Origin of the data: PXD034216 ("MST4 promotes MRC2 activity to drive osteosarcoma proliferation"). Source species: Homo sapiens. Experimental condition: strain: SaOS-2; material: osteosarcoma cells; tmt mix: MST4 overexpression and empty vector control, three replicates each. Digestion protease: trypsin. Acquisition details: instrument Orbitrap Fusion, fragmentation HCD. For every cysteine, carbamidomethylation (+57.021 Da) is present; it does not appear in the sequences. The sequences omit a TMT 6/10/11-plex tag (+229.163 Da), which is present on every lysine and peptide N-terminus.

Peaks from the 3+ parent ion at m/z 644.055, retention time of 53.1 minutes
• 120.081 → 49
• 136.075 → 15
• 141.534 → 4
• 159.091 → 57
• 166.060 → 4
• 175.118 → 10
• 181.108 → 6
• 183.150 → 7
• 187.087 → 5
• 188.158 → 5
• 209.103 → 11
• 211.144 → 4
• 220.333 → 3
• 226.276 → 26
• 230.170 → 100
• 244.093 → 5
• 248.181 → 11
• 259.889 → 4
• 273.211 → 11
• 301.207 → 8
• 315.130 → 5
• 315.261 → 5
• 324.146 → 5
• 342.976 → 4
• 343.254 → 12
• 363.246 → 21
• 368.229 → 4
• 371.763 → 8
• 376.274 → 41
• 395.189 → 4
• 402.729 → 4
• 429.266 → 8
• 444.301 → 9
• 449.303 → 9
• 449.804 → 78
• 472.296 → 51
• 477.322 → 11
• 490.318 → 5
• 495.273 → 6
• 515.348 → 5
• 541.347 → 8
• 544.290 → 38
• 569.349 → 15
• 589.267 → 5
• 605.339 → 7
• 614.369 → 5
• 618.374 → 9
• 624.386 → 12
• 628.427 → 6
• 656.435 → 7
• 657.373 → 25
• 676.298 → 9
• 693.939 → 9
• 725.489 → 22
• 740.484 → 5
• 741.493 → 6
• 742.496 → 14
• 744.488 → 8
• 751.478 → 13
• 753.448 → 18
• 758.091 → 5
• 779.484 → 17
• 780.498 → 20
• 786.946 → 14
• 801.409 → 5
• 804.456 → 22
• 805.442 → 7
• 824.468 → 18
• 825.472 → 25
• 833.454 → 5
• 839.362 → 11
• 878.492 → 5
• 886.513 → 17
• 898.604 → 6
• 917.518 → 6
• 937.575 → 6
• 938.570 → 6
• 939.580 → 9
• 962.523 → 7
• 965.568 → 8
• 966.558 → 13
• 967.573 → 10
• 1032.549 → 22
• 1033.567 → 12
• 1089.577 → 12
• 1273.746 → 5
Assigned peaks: 376.274 y1 +K, 371.763 y4^2 +PLR, 898.604 y6 +GV, 449.804 y6^2, 693.939 y10^2, 301.207 b1 +A, 429.266 b2 +Q, 544.290 b3 +D, 657.373 b4 +L, 804.456 b5 +F, 917.518 b6 +L, 1032.549 b7 +D, 1089.577 b8 +G, 515.348 y2-NH3, 628.427 y3-NH3, 725.489 y4-NH3, 363.246 y4-NH3^2, 273.211 a1, 120.081 imm F, 230.170 intact tag
Match: AQDLFLDGVPLRK
Posterior probability: 99%
Modifications: only the fixed ones
Formula: C83[13C]8H150N20[15N]2O23
Calculated monoisotopic mass: 1929.1453 Da
Intensity explained: 42%
From protein: E3 ubiquitin-protein ligase RNF213 (RNF213, Q63HN8)
Location: 2728-2740
Taxon: Homo sapiens
Precursor neutral mass: 1929.143 Da